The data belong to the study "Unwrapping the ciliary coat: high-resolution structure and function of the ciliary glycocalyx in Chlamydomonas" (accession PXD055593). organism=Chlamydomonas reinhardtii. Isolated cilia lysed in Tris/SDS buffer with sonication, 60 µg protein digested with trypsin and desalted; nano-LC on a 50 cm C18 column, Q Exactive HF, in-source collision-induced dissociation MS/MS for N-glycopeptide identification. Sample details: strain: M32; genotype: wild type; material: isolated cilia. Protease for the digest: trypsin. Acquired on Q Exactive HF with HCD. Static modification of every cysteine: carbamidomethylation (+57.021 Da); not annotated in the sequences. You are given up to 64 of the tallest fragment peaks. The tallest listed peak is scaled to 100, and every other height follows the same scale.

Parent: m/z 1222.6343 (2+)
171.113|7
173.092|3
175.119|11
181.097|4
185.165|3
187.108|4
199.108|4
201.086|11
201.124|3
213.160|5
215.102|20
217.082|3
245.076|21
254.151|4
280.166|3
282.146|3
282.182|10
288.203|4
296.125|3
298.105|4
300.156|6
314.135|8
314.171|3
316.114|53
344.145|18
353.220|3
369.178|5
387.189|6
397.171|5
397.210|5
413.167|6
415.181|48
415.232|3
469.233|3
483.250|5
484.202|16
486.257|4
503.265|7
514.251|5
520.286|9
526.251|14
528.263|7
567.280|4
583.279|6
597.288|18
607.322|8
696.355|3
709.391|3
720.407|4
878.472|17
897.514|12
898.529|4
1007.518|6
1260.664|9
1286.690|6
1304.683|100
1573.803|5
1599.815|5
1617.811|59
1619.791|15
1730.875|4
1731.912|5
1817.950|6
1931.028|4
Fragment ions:
m/z 175.119: y1
m/z 520.286: y4
m/z 607.322: y5
m/z 720.407: y6
m/z 878.472: y8
m/z 1007.518: y9
m/z 1304.683: y12
m/z 1617.811: y15
m/z 1730.875: y16
m/z 1931.028: y18
m/z 215.102: b2
m/z 344.145: b3
m/z 415.181: b4
m/z 514.251: b5
m/z 503.265: y4-NH3
m/z 1599.815: y15-H2O
m/z 397.171: b4-H2O
m/z 696.355: b7-H2O
m/z 187.108: a2
m/z 387.189: a4
m/z 486.257: a5
m/z 171.113: AV internal
m/z 173.092: EA-CO internal
m/z 181.097: PT-H2O internal
m/z 185.165: VL-CO internal
m/z 199.108: PT internal
m/z 201.086: EA internal
m/z 201.124: LS internal
m/z 213.160: VL internal
m/z 217.082: TD internal
m/z 245.076: DE internal
m/z 282.146: EAV-H2O internal
m/z 296.125: PTD-H2O internal
m/z 298.105: DEA-H2O internal
m/z 300.156: EAV internal
m/z 314.135: PTD internal
m/z 316.114: DEA internal
Likeliest peptide: VDEAVLSIPTDPTVEGTLSPTFR
Posterior probability: 99%
Mods: none
Elemental formula: C108H174N26O38
Theoretical neutral mass: 2443.2482 Da
Error: +2.4 ppm
Share of listed intensity explained: 72%
Bonds covered: 13 of 22
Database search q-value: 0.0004
Source protein: Tektin (CHLREDRAFT_24358, A8J8F6)
Protein positions: 204-226
Precursor neutral mass: 2443.254 Da